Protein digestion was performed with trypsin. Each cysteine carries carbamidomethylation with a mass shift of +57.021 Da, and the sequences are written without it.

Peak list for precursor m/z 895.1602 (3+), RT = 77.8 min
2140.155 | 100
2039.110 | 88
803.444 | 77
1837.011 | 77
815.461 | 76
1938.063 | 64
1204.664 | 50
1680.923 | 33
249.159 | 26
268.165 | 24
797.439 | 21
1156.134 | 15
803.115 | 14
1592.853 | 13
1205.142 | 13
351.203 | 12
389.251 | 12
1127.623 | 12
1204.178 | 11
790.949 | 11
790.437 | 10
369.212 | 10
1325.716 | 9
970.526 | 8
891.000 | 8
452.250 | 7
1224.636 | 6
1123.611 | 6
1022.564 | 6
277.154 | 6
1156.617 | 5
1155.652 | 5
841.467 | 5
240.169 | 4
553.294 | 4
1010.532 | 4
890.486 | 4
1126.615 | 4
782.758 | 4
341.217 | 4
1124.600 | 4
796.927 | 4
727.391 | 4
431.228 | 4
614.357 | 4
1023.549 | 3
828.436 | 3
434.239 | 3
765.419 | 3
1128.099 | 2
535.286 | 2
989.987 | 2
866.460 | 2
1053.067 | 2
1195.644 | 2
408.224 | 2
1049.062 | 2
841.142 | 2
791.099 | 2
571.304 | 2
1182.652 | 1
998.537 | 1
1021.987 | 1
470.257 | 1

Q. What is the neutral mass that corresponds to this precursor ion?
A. 2682.459 Da, where the mass equals 3 times (m/z − 1.00728).

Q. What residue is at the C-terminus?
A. Arginine, written R.

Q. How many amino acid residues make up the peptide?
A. 25 amino acid residues.

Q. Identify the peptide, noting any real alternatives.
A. YIPGLTTTGVTPVTRPVDPLTDLTR
Probability: 99%

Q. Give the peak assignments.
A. 249.159 = a2, 268.165 = int. IPG, 277.154 = b2, 369.212 = int. PGLT, 389.251 = y3, 431.228 = b4, 470.257 = int. PGLTT, 571.304 = int. PGLTTT, 790.437 = y14 2+, 803.115 = y23 3+, 815.461 = y7, 1126.615 = y10, 1195.644 = b23-H2O 2+, 1204.664 = b23 2+, 1680.923 = y15, 1837.011 = y17, 1938.063 = y18, 2039.110 = y19, 2140.155 = y20